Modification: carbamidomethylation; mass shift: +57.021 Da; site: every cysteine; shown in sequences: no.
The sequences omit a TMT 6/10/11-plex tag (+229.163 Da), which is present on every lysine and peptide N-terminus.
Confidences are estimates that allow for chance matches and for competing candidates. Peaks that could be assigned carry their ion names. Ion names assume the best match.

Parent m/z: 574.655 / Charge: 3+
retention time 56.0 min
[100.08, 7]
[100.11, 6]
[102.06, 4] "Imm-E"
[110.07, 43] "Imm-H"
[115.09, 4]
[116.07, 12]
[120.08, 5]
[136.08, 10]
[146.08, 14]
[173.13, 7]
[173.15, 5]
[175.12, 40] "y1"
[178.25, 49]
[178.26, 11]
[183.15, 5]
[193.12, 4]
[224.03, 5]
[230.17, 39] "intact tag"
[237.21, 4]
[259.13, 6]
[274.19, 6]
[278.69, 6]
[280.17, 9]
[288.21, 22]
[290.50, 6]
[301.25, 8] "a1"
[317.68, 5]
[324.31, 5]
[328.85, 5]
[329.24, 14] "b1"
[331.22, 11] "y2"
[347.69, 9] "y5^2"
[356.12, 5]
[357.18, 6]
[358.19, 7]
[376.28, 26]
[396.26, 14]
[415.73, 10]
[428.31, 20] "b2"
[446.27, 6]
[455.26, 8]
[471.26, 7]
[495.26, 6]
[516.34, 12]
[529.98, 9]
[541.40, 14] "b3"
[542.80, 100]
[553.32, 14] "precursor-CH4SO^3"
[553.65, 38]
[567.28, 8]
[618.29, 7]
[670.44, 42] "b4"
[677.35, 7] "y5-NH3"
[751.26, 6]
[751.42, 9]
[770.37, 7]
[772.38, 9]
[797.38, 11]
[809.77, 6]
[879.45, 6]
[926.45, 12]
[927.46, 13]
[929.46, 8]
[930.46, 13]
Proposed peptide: VVLEPM[Oxidation]NPHERR
Confidence in the match: 0.99
Modified residues: oxidation on M6
Formula: C71[13C]4H125N22[15N]O21S
Matched intensity: 31%
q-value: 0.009
Source protein: RNA-binding protein KhpB (khpB, B8G0L4)
Protein positions: 165-176
Neutral mass: 1720.943 Da
Stretches of unproven order: P5-N7, P8-E10

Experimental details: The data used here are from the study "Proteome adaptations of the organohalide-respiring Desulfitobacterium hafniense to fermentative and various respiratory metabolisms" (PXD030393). Species sampled: Desulfitobacterium hafniense DCB-2. Sample conditions: strain: DCB-2; material: cells; extract: OFF-Gel peptide fraction; fraction: 09. Proteins were subjected to digestion with trypsin. Measured on Orbitrap Fusion Lumos (HCD).